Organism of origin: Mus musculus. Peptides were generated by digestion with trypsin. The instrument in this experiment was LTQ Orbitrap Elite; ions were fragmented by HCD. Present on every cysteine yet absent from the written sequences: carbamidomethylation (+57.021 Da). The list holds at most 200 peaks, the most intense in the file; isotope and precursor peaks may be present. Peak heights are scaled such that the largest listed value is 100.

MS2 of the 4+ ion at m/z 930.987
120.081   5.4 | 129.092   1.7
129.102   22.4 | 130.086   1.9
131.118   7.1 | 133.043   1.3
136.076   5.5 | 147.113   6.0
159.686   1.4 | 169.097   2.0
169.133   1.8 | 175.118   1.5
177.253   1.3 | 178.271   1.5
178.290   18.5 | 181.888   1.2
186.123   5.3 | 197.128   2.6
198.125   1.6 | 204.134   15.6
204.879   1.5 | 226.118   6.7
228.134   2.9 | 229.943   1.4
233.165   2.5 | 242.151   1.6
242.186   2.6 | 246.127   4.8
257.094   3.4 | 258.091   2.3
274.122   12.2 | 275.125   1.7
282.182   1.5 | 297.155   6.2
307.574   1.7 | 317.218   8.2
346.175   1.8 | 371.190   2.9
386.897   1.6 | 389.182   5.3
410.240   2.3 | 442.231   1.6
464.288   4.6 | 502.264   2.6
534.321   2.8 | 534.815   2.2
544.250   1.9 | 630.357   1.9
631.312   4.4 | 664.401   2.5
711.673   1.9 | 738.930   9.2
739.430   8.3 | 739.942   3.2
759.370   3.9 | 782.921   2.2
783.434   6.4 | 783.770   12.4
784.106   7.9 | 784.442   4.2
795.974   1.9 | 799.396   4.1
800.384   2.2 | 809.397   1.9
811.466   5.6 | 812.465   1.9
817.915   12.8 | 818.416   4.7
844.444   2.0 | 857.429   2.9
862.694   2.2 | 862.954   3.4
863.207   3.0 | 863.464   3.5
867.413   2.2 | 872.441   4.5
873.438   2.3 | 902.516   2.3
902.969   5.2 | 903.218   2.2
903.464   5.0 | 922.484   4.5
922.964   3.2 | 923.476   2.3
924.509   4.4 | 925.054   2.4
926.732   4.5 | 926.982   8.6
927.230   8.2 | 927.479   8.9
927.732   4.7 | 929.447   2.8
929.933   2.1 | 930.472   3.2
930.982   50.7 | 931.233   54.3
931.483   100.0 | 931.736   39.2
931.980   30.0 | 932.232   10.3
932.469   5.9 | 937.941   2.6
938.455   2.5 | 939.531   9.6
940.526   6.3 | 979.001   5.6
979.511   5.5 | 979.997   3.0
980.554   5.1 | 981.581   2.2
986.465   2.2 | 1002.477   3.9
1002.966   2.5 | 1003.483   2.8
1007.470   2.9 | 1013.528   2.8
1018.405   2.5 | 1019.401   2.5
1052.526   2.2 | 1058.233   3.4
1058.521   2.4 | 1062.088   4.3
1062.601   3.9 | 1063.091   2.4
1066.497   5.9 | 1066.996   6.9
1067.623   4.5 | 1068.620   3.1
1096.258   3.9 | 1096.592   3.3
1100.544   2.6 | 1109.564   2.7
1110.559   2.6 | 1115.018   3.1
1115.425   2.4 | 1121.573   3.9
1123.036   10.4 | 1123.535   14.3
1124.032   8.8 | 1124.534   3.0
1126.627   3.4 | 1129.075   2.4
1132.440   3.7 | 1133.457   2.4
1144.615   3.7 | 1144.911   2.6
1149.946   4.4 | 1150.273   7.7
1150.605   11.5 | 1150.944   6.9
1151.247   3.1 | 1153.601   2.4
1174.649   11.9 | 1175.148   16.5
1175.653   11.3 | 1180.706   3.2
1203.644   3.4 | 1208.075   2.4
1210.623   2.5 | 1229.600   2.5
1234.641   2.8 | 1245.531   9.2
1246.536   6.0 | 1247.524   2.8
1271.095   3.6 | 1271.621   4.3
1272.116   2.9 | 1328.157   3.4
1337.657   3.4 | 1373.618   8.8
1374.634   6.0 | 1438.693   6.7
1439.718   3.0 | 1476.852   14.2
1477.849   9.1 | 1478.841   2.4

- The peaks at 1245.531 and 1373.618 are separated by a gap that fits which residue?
  The distance between the peaks is 128.087, which fits the residue mass of lysine (K), 128.095.

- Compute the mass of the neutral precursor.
  The value is 3719.919 Da, the product of (m/z − 1.00728) and 4.

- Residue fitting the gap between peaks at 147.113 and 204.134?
  The interval measures 57.021 and matches glycine (G), residue mass 57.021.

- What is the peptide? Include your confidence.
  LCYNSNHENLKPQYLEQLPAQLKQFSLFLGK
Match probability: 99%

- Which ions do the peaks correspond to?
  120.081  imm. F
129.102  y1-H2O
130.086  y1-NH3
133.043  imm. C(cam)
136.076  imm. Y
147.113  y1
169.097  PA internal
186.123  y2-H2O
198.125  PQ-CO internal
204.134  y2
226.118  PQ internal
228.134  NL internal
242.151  QL internal
242.186  LK internal
246.127  a2
274.122  b2
275.125  b2 13C
282.182  LPA internal
297.155  PAQ internal
317.218  y3
371.190  LEQ internal
389.182  PQY internal
410.240  QLPA internal
464.288  y4
502.264  PQYL internal
534.321  y9++
631.312  PQYLE internal
664.401  y6
738.930  y13++
739.430  y13++ 13C
759.370  PQYLEQ internal
783.434  y20+++
783.770  y20+++ 13C
784.106  y20+++ 13C2
784.442  y20+++ 13C3
811.466  y7
812.465  y7 13C
926.732  parent-NH3++++
926.982  parent-NH3++++ 13C
927.230  parent-NH3++++ 13C2
927.479  parent-NH3++++ 13C3
930.982  parent++++
931.233  parent++++ 13C
931.483  parent++++ 13C2
931.736  parent++++ 13C3
937.941  b15++
939.531  y8
940.526  y8 13C
980.554  y17++
1002.477  b16++
1018.405  b8
1019.401  b8 13C
1062.088  y18++
1066.497  b17++
1066.996  b17++ 13C
1067.623  y9
1068.620  y9 13C
1115.425  b9-NH3
1123.036  b18++
1123.535  b18++ 13C
1124.032  b18++ 13C2
1124.534  b18++ 13C3
1132.440  b9
1149.946  y29+++
1150.273  y29+++ 13C
1150.605  y29+++ 13C2
1150.944  y29+++ 13C3
1174.649  y20++
1175.148  y20++ 13C
1175.653  y20++ 13C2
1180.706  y10
1245.531  b10
1246.536  b10 13C
1271.095  b21++
1373.618  b11
1476.852  y13
1477.849  y13 13C
1478.841  y13 13C2

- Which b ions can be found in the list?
  b2, b8, b9, b10, b11, b15, b16, b17, b18 and b21.

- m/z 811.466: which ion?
  The ion y7 accounts for m/z 811.466: the last 7 residues (FSLFLGK), charge 1+.